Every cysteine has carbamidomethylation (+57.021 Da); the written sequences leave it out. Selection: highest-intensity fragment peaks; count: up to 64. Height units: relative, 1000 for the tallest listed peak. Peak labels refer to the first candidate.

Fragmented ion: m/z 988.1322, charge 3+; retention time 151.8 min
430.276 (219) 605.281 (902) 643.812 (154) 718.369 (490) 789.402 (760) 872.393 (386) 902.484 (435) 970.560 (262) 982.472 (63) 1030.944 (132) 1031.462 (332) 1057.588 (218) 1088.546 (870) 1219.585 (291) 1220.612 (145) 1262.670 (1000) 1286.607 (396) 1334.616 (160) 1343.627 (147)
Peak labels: 605.281 y5+ | 718.369 y6+ | 789.402 y7+ | 902.484 y8+ | 1088.546 y10+ | 1219.585 y11+ | 1334.616 y12+ | 1286.607 b12+ | 643.812 b12++ | 1343.627 b13+ | 872.393 b17++ | 1030.944 b20++
Peptide matches: {"GDKVQRGDIMADGPSTDMGELALGQNMR": 0.90}
Formula: C119H200N38O44S3; Calculated monoisotopic mass: 2961.3743 Da; Precursor mass error: +0.2 ppm; Explained intensity: 70%; Protein: DNA-directed RNA polymerase subunit beta (rpoB, Q88QP2); Residues: 779-806; Species: Pseudomonas putida; Order not fixed by the main ion series: G1-D12, P14-T16, G19-E20, G24-R28

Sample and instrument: Sample species: Pseudomonas putida KT2440. Sample conditions: strain: PaW85 (KT2440 isogenic); material: whole cells; genotype: truA deletion; medium: M9 glucose + casamino acids; time: mid-log phase. Proteins were cut into peptides with trypsin. What were the spectra measured on? LTQ Orbitrap XL.